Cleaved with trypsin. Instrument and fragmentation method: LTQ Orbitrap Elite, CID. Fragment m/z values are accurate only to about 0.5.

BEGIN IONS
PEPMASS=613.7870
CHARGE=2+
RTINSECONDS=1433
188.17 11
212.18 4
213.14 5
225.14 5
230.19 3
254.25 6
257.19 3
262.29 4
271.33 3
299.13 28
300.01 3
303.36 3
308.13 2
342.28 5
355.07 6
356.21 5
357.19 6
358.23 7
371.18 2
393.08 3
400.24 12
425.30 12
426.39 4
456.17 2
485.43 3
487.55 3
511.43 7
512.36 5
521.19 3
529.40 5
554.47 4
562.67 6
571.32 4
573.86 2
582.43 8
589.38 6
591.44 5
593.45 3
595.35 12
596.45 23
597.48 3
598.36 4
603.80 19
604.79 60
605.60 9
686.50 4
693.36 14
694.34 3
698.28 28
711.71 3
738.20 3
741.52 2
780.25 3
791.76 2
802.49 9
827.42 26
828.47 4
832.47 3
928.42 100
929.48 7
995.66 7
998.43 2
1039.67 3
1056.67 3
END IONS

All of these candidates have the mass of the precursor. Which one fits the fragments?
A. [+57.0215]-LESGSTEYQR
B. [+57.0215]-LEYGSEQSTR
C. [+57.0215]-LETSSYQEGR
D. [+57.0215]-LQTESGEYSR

[+57.0215]-LQTESGEYSR, labeled D. How many b and y ions does each candidate match? 4 for A, 2 for B, 4 for C and 11 for D.

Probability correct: 0.85
Marked peaks:
| m/z | ion |
|---|---|
| 262.29 | y2 |
| 299.13 | b2 |
| 400.24 | b3 |
| 425.30 | y3 |
| 426.39 | y3 13C |
| 598.36 | b5-H2O |
| 604.79 | p-H2O^2+ |
| 698.28 | y6 |
| 802.49 | b7 |
| 827.42 | y7 |
| 828.47 | y7 13C |
| 928.42 | y8 |
| 929.48 | y8 13C |